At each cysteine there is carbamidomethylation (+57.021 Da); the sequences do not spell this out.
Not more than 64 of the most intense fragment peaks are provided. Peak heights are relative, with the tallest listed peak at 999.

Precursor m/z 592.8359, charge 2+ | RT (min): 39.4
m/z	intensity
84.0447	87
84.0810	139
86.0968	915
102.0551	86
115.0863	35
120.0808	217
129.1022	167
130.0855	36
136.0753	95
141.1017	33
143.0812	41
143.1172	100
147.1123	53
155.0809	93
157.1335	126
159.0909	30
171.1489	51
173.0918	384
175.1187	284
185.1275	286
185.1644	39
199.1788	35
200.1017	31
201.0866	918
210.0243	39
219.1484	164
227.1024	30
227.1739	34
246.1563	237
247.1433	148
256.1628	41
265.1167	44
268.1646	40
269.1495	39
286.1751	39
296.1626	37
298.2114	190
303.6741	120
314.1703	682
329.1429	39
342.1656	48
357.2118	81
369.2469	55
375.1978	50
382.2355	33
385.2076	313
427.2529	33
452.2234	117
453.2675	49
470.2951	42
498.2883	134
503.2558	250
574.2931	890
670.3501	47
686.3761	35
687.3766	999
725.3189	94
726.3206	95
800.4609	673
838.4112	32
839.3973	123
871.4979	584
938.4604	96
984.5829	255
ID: AELALLAQEAR
Confidence: confident
Alternatives: n/a
Elemental formula: C51H89N15O17
Calculated monoisotopic mass: 1183.6561 Da
Explained intensity: 78%
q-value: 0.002
Peak assignments: {"y6": 687.3766, "b2": 201.0866, "imm L/I": 86.0968, "y5": 574.2931, "b3": 314.1703, "y7": 800.4609, "y8": 871.4979, "a2": 173.0918, "b4": 385.2076, "internal LA": 185.1275, "y1": 175.1187, "y9": 984.5829, "y4": 503.2558, "y2": 246.1563, "internal LAL": 298.2114, "b5": 498.2883, "internal LA-CO": 157.1335, "imm E-H2O": 84.0447, "imm E": 102.0551, "a4": 357.2118, "internal ALLA": 369.2469, "y3": 375.1978, "y6-NH3": 670.3501, "a5": 470.2951, "internal AQE": 329.1429, "a3": 286.1751, "b3-H2O": 296.1626, "internal LL-CO": 199.1788, "internal LL": 227.1739, "internal ELAL": 427.2529, "internal AQ": 200.1017}

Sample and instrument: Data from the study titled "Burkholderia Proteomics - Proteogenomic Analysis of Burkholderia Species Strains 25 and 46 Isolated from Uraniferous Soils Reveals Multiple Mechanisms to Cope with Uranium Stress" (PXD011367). The sample under study is from Burkholderia sp. H5.7(2011). Recorded for this sample: strain: SRS-46; genome: SAMN08567954; material: cells; treatment: uranyl nitrate; dose: 1000 µM uranium; time: 1 day; medium: 4 M medium with 0.04% yeast extract. The peptides result from digestion with trypsin. The instrument was Q Exactive.